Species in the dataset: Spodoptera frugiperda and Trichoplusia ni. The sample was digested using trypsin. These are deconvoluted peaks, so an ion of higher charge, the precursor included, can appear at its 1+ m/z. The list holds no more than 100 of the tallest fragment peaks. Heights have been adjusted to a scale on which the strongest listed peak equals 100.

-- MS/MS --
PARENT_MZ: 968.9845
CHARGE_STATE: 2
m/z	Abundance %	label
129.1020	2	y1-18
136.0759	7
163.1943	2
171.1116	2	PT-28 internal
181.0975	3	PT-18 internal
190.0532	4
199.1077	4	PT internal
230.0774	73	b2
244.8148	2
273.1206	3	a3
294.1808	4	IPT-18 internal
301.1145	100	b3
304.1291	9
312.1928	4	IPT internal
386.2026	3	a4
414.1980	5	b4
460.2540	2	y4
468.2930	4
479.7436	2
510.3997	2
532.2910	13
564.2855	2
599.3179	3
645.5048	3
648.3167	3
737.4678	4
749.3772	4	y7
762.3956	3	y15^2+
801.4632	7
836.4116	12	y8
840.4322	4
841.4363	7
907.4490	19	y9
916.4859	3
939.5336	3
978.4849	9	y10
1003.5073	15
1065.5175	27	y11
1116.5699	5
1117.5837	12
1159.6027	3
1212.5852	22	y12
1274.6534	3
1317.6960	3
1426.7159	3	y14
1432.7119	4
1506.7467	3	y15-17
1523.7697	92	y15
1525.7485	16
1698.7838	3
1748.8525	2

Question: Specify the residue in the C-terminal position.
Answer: Lysine, symbol K.

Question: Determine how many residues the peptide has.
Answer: It has 19 residues.

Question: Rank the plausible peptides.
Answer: DNAIPTLFSAASTSTQANK
Posterior probability: 99%

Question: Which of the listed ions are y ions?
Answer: y4, y7, y8, y9, y10, y11, y12, y14 and y15.